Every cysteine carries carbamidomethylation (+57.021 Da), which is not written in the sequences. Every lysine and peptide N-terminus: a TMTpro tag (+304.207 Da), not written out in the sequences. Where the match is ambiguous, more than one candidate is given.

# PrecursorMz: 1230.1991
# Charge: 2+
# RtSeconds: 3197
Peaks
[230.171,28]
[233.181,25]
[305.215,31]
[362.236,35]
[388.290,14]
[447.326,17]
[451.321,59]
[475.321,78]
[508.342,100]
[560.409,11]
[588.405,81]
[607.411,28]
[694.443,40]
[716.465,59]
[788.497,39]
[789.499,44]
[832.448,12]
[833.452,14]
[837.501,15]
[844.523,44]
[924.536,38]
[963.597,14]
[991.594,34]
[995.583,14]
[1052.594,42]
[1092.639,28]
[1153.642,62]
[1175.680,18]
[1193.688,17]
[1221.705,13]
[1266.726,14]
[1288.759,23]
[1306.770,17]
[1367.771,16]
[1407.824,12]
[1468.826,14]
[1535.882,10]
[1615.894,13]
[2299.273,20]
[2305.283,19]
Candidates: {"GLIQQFTTITGASE(me)SVGK": "90%"}
Mods: methylation on E14 | Elemental formula: C97[13C]14H185N23[15N]4O34 | Precursor error: -3.7 ppm | Backbone bonds with an ion: 16 of 17 | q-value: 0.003 | Stretches of unproven order: G11-A12
Fragment ions:
mz,ion
305.215,whole tag
362.236,b1
447.326,a2
451.321,y1
475.321,b2
508.342,y2
560.409,a3
588.405,b3
607.411,y3
694.443,y4
716.465,b4
837.501,y5
844.523,b5
924.536,y6
963.597,a6
991.594,b6
1052.594,y8
1092.639,b7
1153.642,y9
1175.680,b8-H2O
1193.688,b8
1266.726,y10
1288.759,b9-H2O
1306.770,b9
1367.771,y11
1407.824,b10
1468.826,y12
1535.882,b12
1615.894,y13

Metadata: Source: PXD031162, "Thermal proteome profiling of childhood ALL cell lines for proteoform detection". Organism of origin: Homo sapiens. Experimental condition: material: cells; health: childhood B cell precursor acute lymphoblastic leukemia; extract: soluble protein after heat treatment; fraction: 56. Proteolysis: trypsin. MS instrument: Q Exactive HF | fragmentation: HCD.